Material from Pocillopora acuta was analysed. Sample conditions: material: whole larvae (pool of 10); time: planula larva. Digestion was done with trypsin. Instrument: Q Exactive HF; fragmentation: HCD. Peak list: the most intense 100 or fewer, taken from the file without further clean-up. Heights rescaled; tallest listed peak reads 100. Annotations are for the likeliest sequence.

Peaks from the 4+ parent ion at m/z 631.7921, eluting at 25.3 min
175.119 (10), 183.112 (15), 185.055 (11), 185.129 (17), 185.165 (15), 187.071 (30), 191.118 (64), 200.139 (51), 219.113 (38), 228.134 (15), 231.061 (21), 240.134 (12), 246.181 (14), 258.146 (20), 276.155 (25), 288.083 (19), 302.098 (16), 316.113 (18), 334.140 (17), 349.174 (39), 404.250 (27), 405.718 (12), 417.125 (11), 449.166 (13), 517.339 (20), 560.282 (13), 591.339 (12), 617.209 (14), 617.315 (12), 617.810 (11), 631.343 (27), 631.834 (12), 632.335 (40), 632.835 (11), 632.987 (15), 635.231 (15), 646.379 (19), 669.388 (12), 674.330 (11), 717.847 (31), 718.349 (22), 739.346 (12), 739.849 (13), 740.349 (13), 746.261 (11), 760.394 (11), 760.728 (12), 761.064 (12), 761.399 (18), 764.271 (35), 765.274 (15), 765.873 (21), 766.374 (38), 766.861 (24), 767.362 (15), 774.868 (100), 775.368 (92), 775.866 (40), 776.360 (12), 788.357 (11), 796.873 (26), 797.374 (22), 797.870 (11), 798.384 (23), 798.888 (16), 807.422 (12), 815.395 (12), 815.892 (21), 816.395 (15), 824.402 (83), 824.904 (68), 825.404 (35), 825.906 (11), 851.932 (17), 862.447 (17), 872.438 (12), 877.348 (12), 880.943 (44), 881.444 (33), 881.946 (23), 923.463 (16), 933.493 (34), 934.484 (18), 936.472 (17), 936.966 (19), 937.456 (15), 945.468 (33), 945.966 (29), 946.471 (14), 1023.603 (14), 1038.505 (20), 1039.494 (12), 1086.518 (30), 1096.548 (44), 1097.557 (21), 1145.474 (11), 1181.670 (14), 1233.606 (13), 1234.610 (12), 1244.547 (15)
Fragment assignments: internal-AD 187.071; a(2) 191.118; b(2) 219.113; internal-DD 231.061; y(2)-H2O 258.146; y(2) 276.155; internal-DDG 288.083; internal-ADD 302.098; internal-GEE 316.113; b(3) 334.140; y(3) 404.250; internal-DDGE 417.125; b(4) 449.166; y(4) 517.339; y(10)++ 617.315; b(6) 635.231; y(5) 646.379; y(11)++ 674.330; y(12)++ 717.847; y(12)++ isotope 718.349; b(7)-H2O 746.261; b(7) 764.271; b(7) isotope 765.274; y(13)-H2O++ 765.873; y(13)-H2O++ isotope 766.374; y(13)++ 774.868; y(13)++ isotope 775.368; y(13)++ 2nd isotope 775.866; y(14)-H2O++ 815.395; y(14)-NH3++ 815.892; y(14)-NH3++ isotope 816.395; y(14)++ 824.402; y(14)++ isotope 824.904; y(14)++ 2nd isotope 825.404; y(14)++ 3rd isotope 825.906; y(7) 862.447; y(15)-NH3++ 872.438; b(8) 877.348; y(15)++ 880.943; y(15)++ isotope 881.444; y(15)++ 2nd isotope 881.946; y(8) 933.493; y(16)-H2O++ 936.472; y(16)-H2O++ isotope 936.966; y(16)++ 945.468; y(16)++ isotope 945.966; y(16)++ 2nd isotope 946.471; y(18)++ 1038.505; y(9) 1096.548; y(9) isotope 1097.557; y(10) 1233.606; y(10) isotope 1234.610
What it could be:
* FADDGEELVNSNHYATDEIKEK, very strong
PTMs: none | Monoisotopic mass: 2523.1401 Da | Mass error: -0.3 ppm | Explained intensity: 64% | Bonds covered: 17 of 21 | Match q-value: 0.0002